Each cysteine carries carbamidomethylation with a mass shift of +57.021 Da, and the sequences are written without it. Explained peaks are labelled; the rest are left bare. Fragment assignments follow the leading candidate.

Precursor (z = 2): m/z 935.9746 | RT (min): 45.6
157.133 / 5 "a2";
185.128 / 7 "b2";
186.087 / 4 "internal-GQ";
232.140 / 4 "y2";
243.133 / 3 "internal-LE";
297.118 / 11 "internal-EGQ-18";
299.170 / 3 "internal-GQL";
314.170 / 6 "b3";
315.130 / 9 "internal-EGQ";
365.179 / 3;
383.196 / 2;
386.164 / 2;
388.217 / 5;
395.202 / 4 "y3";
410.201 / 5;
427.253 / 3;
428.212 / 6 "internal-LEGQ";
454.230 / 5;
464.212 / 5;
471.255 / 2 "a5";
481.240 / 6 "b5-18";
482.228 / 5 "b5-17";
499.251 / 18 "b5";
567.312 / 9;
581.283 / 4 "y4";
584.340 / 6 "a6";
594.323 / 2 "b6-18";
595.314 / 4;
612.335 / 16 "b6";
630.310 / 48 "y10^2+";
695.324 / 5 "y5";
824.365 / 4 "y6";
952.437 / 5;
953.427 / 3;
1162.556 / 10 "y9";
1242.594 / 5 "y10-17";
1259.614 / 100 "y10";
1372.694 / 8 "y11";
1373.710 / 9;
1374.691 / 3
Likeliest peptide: ALEGQLPPLQENWYGR, confident
Error: -1.4 ppm; Protein: Factor associated with metabolism and energy (CCDC198, Q9NVL8); Protein positions: 56-71; Taxon: Homo sapiens; Order not shown by the fragments: A1-L2, G4-Q5, P8-Q10, G15-R16

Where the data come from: Organism of origin: Homo sapiens. The proteins underwent trypsin digestion. MS/MS fragmentation: HCD.